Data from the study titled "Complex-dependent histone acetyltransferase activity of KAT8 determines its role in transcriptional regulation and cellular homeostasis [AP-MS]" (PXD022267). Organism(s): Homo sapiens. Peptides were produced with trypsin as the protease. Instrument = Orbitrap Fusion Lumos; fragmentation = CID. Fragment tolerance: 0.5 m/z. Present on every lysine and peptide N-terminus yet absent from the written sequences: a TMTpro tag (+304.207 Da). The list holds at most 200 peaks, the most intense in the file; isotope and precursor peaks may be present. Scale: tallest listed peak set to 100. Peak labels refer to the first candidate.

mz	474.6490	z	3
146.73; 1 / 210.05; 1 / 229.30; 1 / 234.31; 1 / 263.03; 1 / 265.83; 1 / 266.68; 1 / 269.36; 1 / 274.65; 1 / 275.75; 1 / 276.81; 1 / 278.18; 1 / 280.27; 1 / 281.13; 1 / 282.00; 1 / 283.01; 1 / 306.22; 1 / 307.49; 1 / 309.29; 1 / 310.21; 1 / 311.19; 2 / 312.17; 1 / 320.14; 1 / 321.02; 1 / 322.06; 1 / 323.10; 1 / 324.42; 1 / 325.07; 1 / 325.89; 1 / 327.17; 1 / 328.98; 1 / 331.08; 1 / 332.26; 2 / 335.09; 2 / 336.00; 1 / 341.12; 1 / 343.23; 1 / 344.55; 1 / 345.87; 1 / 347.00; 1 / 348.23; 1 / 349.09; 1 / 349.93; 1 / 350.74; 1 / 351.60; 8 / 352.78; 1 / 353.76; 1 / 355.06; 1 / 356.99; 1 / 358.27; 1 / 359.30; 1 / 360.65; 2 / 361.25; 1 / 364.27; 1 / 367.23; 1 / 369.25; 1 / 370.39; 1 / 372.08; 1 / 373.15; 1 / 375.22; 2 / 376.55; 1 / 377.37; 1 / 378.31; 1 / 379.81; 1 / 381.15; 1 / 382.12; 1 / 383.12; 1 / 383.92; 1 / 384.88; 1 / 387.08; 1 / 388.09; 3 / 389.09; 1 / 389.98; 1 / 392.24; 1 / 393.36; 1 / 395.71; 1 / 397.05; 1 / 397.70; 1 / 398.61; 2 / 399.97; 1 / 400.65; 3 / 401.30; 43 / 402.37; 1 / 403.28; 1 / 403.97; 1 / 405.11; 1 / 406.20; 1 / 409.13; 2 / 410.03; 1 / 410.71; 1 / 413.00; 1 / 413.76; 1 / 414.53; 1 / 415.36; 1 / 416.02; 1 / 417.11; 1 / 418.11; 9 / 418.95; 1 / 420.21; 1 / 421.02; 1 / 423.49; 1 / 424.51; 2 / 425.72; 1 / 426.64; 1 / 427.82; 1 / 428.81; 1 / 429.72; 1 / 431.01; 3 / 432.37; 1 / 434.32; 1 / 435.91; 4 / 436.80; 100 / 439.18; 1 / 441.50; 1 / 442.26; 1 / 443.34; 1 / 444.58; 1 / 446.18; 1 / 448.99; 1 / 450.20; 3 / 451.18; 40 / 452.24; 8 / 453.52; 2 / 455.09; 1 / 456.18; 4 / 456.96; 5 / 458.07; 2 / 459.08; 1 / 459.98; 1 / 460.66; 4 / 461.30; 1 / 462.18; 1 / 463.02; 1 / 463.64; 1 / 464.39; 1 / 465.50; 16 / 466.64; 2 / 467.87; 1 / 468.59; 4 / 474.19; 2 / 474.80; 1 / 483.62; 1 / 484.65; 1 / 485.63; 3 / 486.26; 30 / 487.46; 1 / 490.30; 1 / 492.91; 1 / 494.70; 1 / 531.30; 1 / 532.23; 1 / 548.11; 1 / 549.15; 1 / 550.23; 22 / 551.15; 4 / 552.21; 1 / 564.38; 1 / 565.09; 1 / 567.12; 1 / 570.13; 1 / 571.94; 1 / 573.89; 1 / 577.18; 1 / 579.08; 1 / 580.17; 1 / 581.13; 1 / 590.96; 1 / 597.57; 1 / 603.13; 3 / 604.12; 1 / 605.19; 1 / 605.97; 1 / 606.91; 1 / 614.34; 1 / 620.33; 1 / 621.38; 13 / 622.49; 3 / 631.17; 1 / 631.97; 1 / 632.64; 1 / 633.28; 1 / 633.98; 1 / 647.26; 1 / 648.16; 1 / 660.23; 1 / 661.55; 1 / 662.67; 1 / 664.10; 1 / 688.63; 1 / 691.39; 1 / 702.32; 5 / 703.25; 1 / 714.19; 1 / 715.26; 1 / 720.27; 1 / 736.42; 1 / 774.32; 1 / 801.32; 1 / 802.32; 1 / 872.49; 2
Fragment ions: 451.18 = y(1) +K | 550.23 = y(2) +V | 621.38 = y(3) +A | 360.65 = y(4) 2+ +V | 603.13 = b(3) +GLQ | 702.32 = b(4) +V | 401.30 = b(5) 2+ +V | 436.80 = b(6) 2+ +A | 486.26 = b(7) 2+ +V | 465.50 = y(6)-H2O 2+ or y(6)-NH3 2+ | 468.59 = precursor-H2O 3+ | 452.24 = y(1) iso1 | 551.15 = y(2) iso1 | 604.12 = b(3) iso1 | 622.49 = y(3) iso1 | 703.25 = b(4) iso1
Peptide call: GLQVVAVK
P(correct): 98%
Modified residues: only the fixed ones
Calculated monoisotopic mass: 1420.9263 Da
Precursor mass error: -0.8 ppm
Intensity explained: 62%
Bonds covered: 5 of 7